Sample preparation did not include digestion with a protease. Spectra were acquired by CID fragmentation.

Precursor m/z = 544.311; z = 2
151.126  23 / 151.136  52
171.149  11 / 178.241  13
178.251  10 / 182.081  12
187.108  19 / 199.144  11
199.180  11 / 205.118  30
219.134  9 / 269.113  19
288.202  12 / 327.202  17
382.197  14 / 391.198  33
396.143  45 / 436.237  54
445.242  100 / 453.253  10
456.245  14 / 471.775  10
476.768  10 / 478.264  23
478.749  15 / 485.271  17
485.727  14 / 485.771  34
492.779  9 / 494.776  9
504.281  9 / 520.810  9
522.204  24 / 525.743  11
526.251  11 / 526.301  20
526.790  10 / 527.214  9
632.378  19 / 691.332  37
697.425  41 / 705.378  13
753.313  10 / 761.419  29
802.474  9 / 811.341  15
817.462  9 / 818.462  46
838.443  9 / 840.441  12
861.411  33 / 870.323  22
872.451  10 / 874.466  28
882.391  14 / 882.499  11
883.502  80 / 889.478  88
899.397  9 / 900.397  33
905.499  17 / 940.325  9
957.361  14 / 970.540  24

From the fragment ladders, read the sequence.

Precursor at m/z 544.311 and 2+, hence neutral mass 1086.607 Da.

y ions: C-terminus first, starting mass water plus a proton (19.018):
y2 205.118: +186.100 = maybe S + V; order not shown
y3 391.198: +186.080 = W
y4 504.281: +113.083 = L/I
y5 632.378: +128.097 = K
y6 761.419: +129.041 = E
y7 889.478: +128.059 = Q
Subtracting the last y ion from MH+: 198.14 = a gap consistent with V + V

b ladder, read from the N-terminal end, beginning with a proton (1.007):
b2 199.144: +198.137 = a gap consistent with V + V
b3 327.202: +128.058 = Q
b4 456.245: +129.043 = E
b6 697.425: +241.180 = maybe K + L/I; order not shown
b7 883.502: +186.077 = W
b8 970.540: +87.038 = S
What is left from the last b ion to MH+ less water: 99.06 = V

Together the steps give [198.137]QEKLWSV, with each open stretch written as its mass. Any L could be I.

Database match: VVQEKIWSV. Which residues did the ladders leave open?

- VV: calculated 198.137, observed 198.137
Whole peptide: calculated 1086.607 Da, measured 1086.607.

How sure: 0.99
Identified fragments: y2 = 205.118; y3 = 391.198; y4 = 504.281; y5 = 632.378; y6 = 761.419; y7 = 889.478; y7++ = 445.242; y8++ = 494.776; b2 = 199.144; b3 = 327.202; b4 = 456.245; b6 = 697.425; b7 = 883.502; b8 = 970.540; b8++ = 485.771; y2-H2O = 187.108; y7-NH3 = 872.451; y7-H2O++ = 436.237; b8-H2O++ = 476.768; a2 = 171.149; internal-VQEK = 485.271